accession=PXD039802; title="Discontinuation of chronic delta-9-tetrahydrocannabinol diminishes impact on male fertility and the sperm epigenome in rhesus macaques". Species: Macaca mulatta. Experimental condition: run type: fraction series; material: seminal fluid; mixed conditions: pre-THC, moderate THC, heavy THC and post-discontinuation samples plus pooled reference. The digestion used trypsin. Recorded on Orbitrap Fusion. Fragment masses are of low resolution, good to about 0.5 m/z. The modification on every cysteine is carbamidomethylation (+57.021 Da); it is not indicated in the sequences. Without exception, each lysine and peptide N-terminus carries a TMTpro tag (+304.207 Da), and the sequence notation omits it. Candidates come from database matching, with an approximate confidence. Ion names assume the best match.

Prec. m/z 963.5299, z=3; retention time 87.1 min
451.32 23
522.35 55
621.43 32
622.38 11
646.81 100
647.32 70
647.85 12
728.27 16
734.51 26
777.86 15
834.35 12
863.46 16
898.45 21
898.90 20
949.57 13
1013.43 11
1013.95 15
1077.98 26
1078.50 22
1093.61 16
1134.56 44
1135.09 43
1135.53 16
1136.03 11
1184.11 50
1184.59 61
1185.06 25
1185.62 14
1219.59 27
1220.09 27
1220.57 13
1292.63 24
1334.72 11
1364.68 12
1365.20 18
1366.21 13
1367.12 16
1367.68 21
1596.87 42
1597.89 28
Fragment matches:
451.32	y1
522.35	y2
621.43	y3
622.38	y3 13C
646.81	b10²⁺
728.27	b11²⁺
734.51	y4
777.86	b12²⁺
834.35	b13²⁺
863.46	y5
898.90	b14²⁺
1013.43	b16²⁺
1077.98	b17²⁺
1093.61	y7
1134.56	b18²⁺
1184.59	b19²⁺
1220.09	b20²⁺
1292.63	b10
1334.72	y9
1596.87	y11
1597.89	y11 13C
Top hit: GRTQGGSQTN(+0.98)YVLQTEELVAK (fair, 75%); or GR(+0.98)TQGGSQTNYVLQTEELVAK (speculative, 10%); or GRTQ(+0.98)GGSQTNYVLQTEELVAK (speculative, 5%)
Localization is not certain.